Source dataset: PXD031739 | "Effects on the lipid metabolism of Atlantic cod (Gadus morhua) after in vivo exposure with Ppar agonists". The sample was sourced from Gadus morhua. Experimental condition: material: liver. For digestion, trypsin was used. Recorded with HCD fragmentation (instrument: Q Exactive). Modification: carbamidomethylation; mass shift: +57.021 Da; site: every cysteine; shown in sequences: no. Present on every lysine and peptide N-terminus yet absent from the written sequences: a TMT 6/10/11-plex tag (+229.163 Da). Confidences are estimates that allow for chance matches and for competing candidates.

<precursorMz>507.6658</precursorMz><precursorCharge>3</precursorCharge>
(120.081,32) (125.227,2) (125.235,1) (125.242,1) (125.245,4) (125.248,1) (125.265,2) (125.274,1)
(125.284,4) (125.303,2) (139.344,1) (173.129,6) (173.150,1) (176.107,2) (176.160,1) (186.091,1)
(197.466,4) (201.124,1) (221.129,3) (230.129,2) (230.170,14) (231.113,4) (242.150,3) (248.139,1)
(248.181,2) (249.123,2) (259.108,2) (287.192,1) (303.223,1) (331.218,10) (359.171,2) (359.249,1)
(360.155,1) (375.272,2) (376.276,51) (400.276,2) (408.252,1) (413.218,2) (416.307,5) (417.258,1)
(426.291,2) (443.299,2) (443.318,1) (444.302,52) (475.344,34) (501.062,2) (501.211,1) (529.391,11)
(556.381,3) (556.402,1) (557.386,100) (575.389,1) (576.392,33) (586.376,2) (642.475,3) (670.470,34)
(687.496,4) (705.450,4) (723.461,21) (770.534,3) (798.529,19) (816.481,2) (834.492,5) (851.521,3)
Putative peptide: TLIIQFTVK
Estimated probability: 0.99
Competing matches: none in contention
Modified residues: only the fixed ones
Molecular formula: C67[13C]8H127N13[15N]2O17
Theoretical neutral mass: 1519.9743 Da
Precursor error: +0.8 ppm
Protein: Calreticulin (A0A8C4ZGV9)
Protein positions: 93-101
Residues whose order the peaks leave open: none
Peaks accounted for: imm F 120.081; internal-TV-CO 173.129; internal-TV 201.124; internal-FT-CO 221.129; whole tag 230.170; internal-FT-H2O 231.113; internal-IQ 242.150; internal-FT 249.123; a1 303.223; b1 331.218; y1-NH3 359.249; y1 376.276; a2 416.307; y5-H2O++ 417.258; b2-H2O 426.291; b2 444.302; y2 475.344; a3 529.391; b3 557.386; y3 576.392; a4 642.475; b4 670.470; y4-H2O 705.450; y4 723.461; a5 770.534; b5 798.529; y5-NH3 834.492; y5 851.521